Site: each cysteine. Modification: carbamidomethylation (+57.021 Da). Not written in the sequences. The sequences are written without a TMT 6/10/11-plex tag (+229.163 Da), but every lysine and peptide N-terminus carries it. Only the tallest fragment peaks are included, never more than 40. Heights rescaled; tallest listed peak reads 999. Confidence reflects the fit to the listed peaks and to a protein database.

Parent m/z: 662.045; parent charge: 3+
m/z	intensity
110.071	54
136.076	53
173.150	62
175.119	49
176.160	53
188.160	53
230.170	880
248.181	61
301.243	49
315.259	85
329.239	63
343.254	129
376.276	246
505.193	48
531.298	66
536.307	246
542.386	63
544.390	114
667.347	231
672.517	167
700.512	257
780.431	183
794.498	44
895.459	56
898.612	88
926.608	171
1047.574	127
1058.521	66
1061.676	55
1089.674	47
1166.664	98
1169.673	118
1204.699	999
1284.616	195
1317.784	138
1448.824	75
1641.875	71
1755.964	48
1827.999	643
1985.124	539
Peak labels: y1 = 376.276, y2 = 536.307, y3 = 667.347, y4 = 780.431, y5 = 895.459, y6 = 1058.521, y8 = 1284.616, y9 = 1641.875, b1 = 343.254, b2 = 700.512, b4 = 926.608, b5 = 1089.674, b6 = 1204.699, b7 = 1317.784, b8 = 1448.824, a1 = 315.259, a2 = 672.517, a4 = 898.612, a5 = 1061.676, int PEYD = 505.193, imm. Y = 136.076, whole tag = 230.170
Best hit: LKPEYDIMCK
Confidence: very strong
Other possibilities: n/a
Modifications: only the fixed ones
Calculated mass: 1983.1142 Da
Share of listed intensity explained: 66%
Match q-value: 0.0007
From protein: Obg-like ATPase 1 (OLA1, Q9NTK5)
Position in protein: 179-188
Taxon: Homo sapiens
Measured neutral mass: 1983.113 Da

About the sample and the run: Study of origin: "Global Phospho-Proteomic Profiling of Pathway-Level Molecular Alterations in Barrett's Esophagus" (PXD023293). Species sampled: Homo sapiens. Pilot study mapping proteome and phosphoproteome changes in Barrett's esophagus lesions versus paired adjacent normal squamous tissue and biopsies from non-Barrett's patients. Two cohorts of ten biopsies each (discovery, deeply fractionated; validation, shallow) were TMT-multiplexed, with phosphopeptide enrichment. Experimental condition: material: esophageal biopsy; multiplexed: Barrett's esophagus, paired adjacent normal and non-Barrett's control biopsies. enzyme=trypsin. The peptides were measured on Q Exactive HF-X. These are deconvoluted peaks, so an ion of higher charge, the precursor included, can appear at its 1+ m/z.